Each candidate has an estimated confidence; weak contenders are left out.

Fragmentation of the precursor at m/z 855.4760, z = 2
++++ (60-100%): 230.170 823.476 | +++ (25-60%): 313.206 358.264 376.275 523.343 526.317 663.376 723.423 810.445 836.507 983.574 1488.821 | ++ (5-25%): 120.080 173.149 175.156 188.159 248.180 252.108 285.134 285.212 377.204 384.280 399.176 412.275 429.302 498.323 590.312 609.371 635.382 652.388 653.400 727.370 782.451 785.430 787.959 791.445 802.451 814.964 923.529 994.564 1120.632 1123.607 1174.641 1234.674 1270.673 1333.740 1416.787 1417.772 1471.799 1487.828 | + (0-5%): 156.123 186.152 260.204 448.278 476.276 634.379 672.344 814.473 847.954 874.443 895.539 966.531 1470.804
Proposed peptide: [TMT6plex]-M[Oxidation]VNHFIAEFK[TMT6plex] (99%)
Mods: a TMT 6/10/11-plex tag on the N-terminus, oxidation on M1 and a TMT 6/10/11-plex tag on K10
Molecular formula: C74[13C]8H126N16[15N]2O19S
Precursor error: -0.1 ppm
Protein: Heat shock cognate 71 kDa protein (HSPA8, P11142)
Location: 237-246
Neutral mass: 1708.937 Da
Residues the ladder does not order: none
Fragment assignments: 120.080 immonium F, 230.170 tag ion, 358.264 y1-H2O, 376.275 y1, 377.204 b1, 399.176 int NHF, 412.275 b2-CH4SO, 448.278 a2, 476.276 b2, 523.343 y2, 526.317 b3-CH4SO, 590.312 b3, 634.379 y3-H2O, 652.388 y3, 663.376 b4-CH4SO, 723.423 y4, 727.370 b4, 810.445 b5-CH4SO, 823.476 p-CH4SO^2, 836.507 y5, 874.443 b5, 923.529 b6-CH4SO, 983.574 y6, 994.564 b7-CH4SO, 1120.632 y7, 1123.607 b8-CH4SO, 1234.674 y8, 1270.673 b9-CH4SO, 1333.740 y9

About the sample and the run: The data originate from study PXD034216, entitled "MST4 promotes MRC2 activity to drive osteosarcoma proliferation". Organism of origin: Homo sapiens. The digesting enzyme was trypsin. The instrument was Orbitrap Fusion, and the fragmentation method was HCD.